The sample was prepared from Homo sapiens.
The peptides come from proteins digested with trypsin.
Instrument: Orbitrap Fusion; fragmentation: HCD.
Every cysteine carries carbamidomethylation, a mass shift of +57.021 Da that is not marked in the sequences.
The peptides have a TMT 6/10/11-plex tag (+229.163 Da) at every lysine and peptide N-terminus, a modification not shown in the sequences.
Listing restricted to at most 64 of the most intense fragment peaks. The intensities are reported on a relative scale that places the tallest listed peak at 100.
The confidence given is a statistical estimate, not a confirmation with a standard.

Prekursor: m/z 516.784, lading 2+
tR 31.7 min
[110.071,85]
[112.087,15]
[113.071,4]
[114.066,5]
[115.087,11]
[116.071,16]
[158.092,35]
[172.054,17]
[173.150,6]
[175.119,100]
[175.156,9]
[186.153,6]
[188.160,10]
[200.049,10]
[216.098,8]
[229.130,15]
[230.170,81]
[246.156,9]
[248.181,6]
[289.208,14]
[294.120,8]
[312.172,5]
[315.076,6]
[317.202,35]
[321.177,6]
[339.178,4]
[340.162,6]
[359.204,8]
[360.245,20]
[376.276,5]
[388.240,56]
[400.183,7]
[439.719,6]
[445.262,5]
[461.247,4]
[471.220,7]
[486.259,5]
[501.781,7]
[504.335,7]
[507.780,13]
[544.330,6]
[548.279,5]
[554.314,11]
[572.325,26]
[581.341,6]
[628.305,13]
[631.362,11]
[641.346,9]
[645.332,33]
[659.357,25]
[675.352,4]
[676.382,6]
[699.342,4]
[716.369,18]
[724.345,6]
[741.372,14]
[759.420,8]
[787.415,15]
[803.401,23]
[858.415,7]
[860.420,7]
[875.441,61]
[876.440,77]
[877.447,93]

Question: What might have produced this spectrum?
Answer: SAPSSQAR (0.99)

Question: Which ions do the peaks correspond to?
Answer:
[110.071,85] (unknown)
[112.087,15] (Imm-R-NH3)
[113.071,4] (unknown)
[114.066,5] (unknown)
[115.087,11] (unknown)
[116.071,16] (unknown)
[158.092,35] (y1-NH3)
[172.054,17] (unknown)
[173.150,6] (unknown)
[175.119,100] (y1)
[175.156,9] (unknown)
[186.153,6] (unknown)
[188.160,10] (unknown)
[200.049,10] (unknown)
[216.098,8] (unknown)
[229.130,15] (y2-NH3)
[230.170,81] (tag ion)
[246.156,9] (y2)
[248.181,6] (unknown)
[289.208,14] (a1)
[294.120,8] (unknown)
[312.172,5] (unknown)
[315.076,6] (unknown)
[317.202,35] (b1)
[321.177,6] (unknown)
[339.178,4] (unknown)
[340.162,6] (unknown)
[359.204,8] (unknown)
[360.245,20] (a2)
[376.276,5] (unknown)
[388.240,56] (b2)
[400.183,7] (PSSQ internal)
[439.719,6] (unknown)
[445.262,5] (unknown)
[461.247,4] (y4)
[471.220,7] (PSSQA internal)
[486.259,5] (unknown)
[501.781,7] (unknown)
[504.335,7] (unknown)
[507.780,13] (precursor-H2O²⁺)
[544.330,6] (a4)
[548.279,5] (y5)
[554.314,11] (b4-H2O)
[572.325,26] (b4)
[581.341,6] (unknown)
[628.305,13] (y6-NH3)
[631.362,11] (a5)
[641.346,9] (b5-H2O)
[645.332,33] (y6)
[659.357,25] (b5)
[675.352,4] (unknown)
[676.382,6] (unknown)
[699.342,4] (y7-NH3)
[716.369,18] (y7)
[724.345,6] (unknown)
[741.372,14] (unknown)
[759.420,8] (a6)
[787.415,15] (b6)
[803.401,23] (unknown)
[858.415,7] (unknown)
[860.420,7] (unknown)
[875.441,61] (unknown)
[876.440,77] (unknown)
[877.447,93] (unknown)

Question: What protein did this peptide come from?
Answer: NPC intracellular cholesterol transporter 1 (NPC1, O15118), residues 382 to 389.

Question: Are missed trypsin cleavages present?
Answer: None present.